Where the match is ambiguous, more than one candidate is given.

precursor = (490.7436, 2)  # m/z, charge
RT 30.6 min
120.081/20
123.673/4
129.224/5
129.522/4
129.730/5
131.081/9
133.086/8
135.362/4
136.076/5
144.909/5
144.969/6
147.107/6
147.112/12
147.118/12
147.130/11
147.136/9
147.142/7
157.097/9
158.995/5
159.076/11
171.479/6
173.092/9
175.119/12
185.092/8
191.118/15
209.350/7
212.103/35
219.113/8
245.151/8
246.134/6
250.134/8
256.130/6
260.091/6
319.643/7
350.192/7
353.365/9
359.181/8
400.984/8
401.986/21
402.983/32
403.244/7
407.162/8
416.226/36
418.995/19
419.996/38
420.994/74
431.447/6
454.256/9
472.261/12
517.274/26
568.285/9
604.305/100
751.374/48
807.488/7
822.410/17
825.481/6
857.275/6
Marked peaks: 120.08 -> Imm-F | 131.08 -> a2 | 159.08 -> b2 | 175.12 -> y1 | 212.10 -> b3-H2O | 250.13 -> y5-H2O²⁺ | 416.23 -> y4 | 517.27 -> y5 | 604.31 -> y6 | 751.37 -> y7 | 822.41 -> y8
Interpretation: ASAFSTPSGR
Certainty: confident, 99%
PTMs: none
Error: +0.3 ppm
Matched intensity: 40%
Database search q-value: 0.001
Protein: Membrane protein insertase YidC 1 (yidC1, Q8DNE1)
Location: 271-280
Protein's organism: Streptococcus pneumoniae

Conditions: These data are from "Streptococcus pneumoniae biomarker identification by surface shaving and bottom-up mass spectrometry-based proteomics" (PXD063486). Sample organism: Streptococcus pneumoniae. Conditions of this sample: strain: CCUG 17113; material: intact cells (surface-shaved peptides); medium: Columbia agar with 5% horse blood; time: 18 h (stationary phase); extract: trypsin surface shaving; method: Orbitrap Fusion Lumos, DDA. Cleavage enzyme: trypsin.